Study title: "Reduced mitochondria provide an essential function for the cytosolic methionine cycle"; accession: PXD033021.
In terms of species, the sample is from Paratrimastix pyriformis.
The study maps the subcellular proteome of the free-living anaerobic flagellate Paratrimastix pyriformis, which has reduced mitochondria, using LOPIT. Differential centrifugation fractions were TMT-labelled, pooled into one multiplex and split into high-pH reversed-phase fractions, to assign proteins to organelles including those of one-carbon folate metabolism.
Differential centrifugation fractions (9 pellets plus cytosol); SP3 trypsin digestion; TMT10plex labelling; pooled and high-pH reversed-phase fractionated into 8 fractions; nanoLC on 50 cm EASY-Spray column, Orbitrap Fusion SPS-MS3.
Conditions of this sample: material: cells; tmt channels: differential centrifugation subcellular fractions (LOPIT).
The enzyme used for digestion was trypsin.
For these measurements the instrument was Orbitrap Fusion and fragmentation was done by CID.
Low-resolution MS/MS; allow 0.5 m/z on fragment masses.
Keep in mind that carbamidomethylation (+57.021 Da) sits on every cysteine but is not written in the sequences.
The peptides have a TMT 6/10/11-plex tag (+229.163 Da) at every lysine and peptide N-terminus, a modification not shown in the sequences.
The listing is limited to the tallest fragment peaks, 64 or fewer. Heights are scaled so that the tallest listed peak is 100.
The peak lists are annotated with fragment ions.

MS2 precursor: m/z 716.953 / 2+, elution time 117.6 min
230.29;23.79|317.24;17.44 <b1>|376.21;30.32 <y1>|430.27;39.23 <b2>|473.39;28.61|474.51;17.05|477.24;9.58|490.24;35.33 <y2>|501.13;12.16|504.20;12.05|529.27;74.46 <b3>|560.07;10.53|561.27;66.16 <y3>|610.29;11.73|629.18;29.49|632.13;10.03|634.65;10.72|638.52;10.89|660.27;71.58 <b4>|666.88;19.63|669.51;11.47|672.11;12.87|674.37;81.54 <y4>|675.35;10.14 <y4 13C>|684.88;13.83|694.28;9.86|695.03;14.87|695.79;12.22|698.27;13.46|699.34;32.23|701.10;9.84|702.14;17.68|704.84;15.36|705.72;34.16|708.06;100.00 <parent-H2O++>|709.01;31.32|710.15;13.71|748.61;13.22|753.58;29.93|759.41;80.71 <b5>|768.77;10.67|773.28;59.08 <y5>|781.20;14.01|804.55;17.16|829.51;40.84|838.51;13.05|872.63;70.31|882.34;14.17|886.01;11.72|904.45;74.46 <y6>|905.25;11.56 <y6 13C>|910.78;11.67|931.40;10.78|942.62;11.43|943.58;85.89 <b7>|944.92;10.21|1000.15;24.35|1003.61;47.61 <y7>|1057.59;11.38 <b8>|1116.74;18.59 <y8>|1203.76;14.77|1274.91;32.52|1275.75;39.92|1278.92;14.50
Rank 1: SLVMVLANK, 99%
PTMs: only the fixed ones; Molecular formula: C59[13C]8H119N13[15N]2O16S; Calculated monoisotopic mass: 1431.8889 Da; Protein: Uncharacterized protein (PAPYR_1802, A0ABQ8US66); Position in protein: 3690-3698; Protein's organism: Paratrimastix pyriformis; Order not fixed by the main ion series: none